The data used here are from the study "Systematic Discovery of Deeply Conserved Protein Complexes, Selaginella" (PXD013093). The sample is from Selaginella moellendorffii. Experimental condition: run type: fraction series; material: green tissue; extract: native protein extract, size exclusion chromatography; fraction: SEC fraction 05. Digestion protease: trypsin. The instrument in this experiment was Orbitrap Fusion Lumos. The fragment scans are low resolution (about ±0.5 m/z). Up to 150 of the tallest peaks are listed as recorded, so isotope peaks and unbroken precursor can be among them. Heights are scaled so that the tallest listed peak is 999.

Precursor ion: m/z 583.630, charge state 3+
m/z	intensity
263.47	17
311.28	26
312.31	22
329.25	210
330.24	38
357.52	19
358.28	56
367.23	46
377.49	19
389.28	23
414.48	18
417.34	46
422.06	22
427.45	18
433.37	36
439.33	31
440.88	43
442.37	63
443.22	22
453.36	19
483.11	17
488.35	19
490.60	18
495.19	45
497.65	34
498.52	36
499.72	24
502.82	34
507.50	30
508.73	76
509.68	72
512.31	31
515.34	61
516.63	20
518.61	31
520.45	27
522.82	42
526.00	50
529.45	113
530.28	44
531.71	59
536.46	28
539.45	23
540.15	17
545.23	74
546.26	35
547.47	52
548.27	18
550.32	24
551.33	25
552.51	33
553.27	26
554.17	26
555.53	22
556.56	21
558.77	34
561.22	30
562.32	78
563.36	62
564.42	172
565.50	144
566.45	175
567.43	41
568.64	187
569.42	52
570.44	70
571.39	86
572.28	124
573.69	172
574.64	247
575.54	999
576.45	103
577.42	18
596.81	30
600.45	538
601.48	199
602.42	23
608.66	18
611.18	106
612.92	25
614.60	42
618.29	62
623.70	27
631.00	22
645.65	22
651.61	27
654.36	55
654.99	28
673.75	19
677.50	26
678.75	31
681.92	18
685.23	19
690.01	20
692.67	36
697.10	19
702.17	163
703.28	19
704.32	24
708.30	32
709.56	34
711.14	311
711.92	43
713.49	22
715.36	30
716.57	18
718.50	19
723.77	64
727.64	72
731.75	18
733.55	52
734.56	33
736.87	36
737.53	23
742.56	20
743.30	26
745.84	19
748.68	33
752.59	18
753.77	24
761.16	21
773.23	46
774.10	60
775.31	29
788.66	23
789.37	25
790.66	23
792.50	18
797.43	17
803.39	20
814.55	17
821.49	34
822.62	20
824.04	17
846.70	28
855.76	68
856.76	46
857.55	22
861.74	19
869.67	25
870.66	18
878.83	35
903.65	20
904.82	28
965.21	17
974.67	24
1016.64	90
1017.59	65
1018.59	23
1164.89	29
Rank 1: KDWGIPGDFFGSLPGR
Chance of being right: 0.99
Modified residues: none; Molecular formula: C82H117N21O22; Calculated mass: 1747.8682 Da; Explained intensity: 39%; Bond coverage: 5 of 15; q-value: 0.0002; Precursor neutral mass: 1747.868 Da
Peak labels: 329.25 y3; 442.37 y4; 529.45 y5; 733.55 y7; 575.54 y11 2+; 600.45 b5; 1016.64 b9; 611.18 b11 2+; 711.14 b13 2+; 566.45 y11-H2O 2+; 702.17 b13-H2O 2+; 572.28 a5; 443.22 y4 13C; 530.28 y5 13C; 601.48 b5 13C; 1017.59 b9 13C